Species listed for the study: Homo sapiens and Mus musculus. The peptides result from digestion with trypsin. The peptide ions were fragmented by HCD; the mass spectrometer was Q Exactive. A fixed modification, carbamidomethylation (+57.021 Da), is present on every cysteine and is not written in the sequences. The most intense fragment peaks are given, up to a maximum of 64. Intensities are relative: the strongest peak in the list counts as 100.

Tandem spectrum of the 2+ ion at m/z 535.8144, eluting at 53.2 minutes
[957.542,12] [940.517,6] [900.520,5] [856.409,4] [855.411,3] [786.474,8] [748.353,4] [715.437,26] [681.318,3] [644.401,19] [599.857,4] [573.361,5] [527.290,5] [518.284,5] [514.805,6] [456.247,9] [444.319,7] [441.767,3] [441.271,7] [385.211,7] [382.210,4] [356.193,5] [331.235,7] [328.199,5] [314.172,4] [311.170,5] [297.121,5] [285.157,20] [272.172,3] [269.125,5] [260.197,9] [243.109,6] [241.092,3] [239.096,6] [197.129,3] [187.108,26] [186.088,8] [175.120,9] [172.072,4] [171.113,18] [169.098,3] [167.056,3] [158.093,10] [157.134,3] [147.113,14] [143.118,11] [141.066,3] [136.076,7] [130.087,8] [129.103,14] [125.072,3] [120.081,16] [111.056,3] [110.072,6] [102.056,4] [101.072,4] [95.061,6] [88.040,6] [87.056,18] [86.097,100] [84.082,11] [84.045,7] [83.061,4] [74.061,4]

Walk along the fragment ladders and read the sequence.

The precursor appears at m/z 535.8144 with charge 2+; its neutral mass is 1069.614 Da.

y series, read from the C-terminus, beginning at water plus a proton (19.018):
y1 147.113: +128.095 = K
y2 260.197: +113.084 = L/I
y3 331.235: +71.038 = A
y4 444.319: +113.084 = L/I
y5 573.361: +129.042 = E
y6 644.401: +71.040 = A
y7 715.437: +71.036 = A
y8 786.474: +71.037 = A
y9 900.520: +114.046 = N
y10 957.542: +57.022 = G
Going from the last y ion to the whole peptide (MH+): 113.08 = L/I

b ladder (N-terminus first), start = proton (1.007):
b2 171.113: +170.106 = tentatively A + V, or G + L/I, order unknown
b3 285.157: +114.044 = N
b4 356.193: +71.036 = A

It matches LGNAAAELAIK, which is 1069.613 Da by calculation. The mass differences alone cannot distinguish L from I.

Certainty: 0.99
Peak identities: 86.097: immonium L/I, 715.437: y7, 285.157: b3, 644.401: y6, 171.113: b2, 87.056: immonium N, 129.103: y1-18, 147.113: y1, 957.542: y10, 84.082: immonium K-17, 143.118: a2, 158.093: NA-28 internal, 260.197: y2, 130.087: y1-17, 786.474: y8, 186.088: NA internal, 444.319: y4, 385.211: AAEL internal, 84.045: immonium E-18, 331.235: y3, 243.109: GNA internal, 940.517: y10-17, 328.199: a4, 356.193: b4, 573.361: y5, 900.520: y9, 102.056: immonium E, 172.072: GN internal, 314.172: AEL internal